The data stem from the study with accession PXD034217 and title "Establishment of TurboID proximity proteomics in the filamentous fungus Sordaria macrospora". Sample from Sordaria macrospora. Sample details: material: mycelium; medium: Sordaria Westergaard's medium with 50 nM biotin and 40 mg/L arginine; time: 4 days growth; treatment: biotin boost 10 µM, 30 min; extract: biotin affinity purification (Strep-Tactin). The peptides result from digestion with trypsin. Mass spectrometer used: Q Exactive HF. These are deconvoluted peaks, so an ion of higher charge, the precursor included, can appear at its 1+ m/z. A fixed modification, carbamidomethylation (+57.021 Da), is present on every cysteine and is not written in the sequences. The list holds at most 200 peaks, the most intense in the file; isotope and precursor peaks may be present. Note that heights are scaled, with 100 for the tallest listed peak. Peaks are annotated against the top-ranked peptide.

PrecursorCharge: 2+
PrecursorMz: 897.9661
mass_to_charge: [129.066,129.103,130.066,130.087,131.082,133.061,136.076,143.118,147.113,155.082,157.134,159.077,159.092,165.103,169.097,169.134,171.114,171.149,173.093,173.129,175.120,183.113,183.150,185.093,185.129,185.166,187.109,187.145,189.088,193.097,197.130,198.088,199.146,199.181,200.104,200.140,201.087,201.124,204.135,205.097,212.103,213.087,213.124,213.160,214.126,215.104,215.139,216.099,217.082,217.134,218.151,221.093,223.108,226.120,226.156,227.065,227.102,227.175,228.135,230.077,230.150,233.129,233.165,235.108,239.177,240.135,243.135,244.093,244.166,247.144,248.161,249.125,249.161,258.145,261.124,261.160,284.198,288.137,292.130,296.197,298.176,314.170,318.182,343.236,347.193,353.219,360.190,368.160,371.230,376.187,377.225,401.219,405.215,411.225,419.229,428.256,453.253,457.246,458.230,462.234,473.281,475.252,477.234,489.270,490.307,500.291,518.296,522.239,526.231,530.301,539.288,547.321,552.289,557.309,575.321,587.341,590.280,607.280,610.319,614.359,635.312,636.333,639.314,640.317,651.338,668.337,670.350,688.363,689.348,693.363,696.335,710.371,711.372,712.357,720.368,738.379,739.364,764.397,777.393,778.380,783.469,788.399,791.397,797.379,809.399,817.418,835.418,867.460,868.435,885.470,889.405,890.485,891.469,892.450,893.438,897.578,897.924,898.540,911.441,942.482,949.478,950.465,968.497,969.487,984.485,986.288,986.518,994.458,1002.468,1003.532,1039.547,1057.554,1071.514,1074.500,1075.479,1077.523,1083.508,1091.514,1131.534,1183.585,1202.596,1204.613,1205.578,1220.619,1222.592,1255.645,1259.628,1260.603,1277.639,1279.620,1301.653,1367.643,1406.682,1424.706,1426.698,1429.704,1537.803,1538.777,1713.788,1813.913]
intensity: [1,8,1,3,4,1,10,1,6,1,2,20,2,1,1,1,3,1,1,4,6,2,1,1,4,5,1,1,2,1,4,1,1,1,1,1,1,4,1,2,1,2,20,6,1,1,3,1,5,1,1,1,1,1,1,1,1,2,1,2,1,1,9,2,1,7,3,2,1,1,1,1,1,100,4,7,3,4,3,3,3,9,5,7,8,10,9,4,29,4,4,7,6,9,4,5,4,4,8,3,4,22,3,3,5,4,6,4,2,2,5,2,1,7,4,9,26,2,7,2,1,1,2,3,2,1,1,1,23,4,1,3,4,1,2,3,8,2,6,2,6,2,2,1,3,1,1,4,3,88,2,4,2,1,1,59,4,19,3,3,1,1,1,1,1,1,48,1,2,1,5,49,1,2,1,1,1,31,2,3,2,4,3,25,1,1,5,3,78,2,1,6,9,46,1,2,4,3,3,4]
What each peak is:
  147.113 y1 +K
  347.193 y3 +AE
  475.252 y4 +Q
  590.280 y5 +D
  689.348 y6 +V
  885.470 y8 +PV
  986.518 y9 +T
  1057.554 y10 +A
  1220.619 y11 +Y
  1277.639 y12 +G
  1424.706 y13 +F
  1537.803 y14 +L
  159.077 b2 +SA
  258.145 b3 +V
  371.230 b4 +L
  518.296 b5 +F
  575.321 b6 +G
  738.379 b7 +Y
  129.103 y1-H2O
  130.087 y1-NH3
  457.246 y4-H2O
  458.230 y4-NH3
  867.460 y8-H2O
  868.435 y8-NH3
  969.487 y9-NH3
  1039.547 y10-H2O
  1259.628 y12-H2O
  1260.603 y12-NH3
  240.135 b3-H2O
  353.219 b4-H2O
  500.291 b5-H2O
  557.309 b6-H2O
  720.368 b7-H2O
  892.450 b9-H2O
  131.082 a2
  230.150 a3
  343.236 a4
  490.307 a5
  143.118 int AV-CO
  155.082 int AT-H2O
  169.134 int PV-CO
  171.114 int AV
  171.149 int VV-CO
  173.093 int AT
  185.166 int VL-CO
  187.109 int VD-CO
  193.097 int GY-CO
  197.130 int PV
  199.146 int VV
  200.104 int QA
  201.087 int AE
  205.097 int FG
  213.160 int VL
  215.104 int VD
  216.099 int DQ-CO
  221.093 int GY
  233.165 int LF-CO
  235.108 int YA
  244.093 int DQ
  261.160 int LF
  284.198 int AVL
  292.130 int GYA
  296.197 int PVV
  298.176 int TPV
  314.170 int VVD
  318.182 int LFG
  368.160 int FGY
  411.225 int PVVD
  610.319 int PVVDQA
  136.076 Imm-Y
Match: SAVLFGYATPVVDQAEK [very strong, 99%]
Modified residues: none
Chemical formula: C82H127N19O26
Calculated monoisotopic mass: 1793.9200 Da
Mass error: -1.3 ppm
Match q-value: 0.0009
Taxon: Sordaria macrospora
Neutral mass: 1793.918 Da
Residues whose order the peaks leave open: S1-A2, P10-V11, A15-E16